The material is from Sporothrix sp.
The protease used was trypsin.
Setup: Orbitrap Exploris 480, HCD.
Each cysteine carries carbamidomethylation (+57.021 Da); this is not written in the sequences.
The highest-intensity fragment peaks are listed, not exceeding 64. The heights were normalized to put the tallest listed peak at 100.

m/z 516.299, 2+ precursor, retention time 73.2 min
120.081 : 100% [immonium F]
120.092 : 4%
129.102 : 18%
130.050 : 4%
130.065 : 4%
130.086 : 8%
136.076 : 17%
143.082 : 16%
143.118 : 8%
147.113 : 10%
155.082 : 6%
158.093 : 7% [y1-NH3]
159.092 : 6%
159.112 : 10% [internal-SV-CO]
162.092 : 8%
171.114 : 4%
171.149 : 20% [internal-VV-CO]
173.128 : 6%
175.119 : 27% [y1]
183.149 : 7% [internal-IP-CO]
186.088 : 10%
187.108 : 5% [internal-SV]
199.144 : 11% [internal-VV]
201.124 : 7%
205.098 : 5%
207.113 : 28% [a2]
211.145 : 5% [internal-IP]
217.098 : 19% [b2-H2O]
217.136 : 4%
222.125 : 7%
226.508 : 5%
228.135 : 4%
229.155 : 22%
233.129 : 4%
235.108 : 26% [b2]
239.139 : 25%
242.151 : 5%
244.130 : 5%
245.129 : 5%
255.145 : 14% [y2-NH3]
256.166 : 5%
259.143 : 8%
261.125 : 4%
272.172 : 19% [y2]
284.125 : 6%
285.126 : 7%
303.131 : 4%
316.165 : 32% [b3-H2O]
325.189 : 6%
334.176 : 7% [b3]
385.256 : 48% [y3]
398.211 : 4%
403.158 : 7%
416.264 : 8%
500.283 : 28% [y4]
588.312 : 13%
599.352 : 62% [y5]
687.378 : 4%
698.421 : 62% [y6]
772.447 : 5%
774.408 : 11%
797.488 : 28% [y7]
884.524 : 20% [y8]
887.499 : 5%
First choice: FSVVVDIPR
How sure: 99%
Not ruled out: n/a
Elemental formula: C48H78N12O13; Share of listed intensity explained: 64%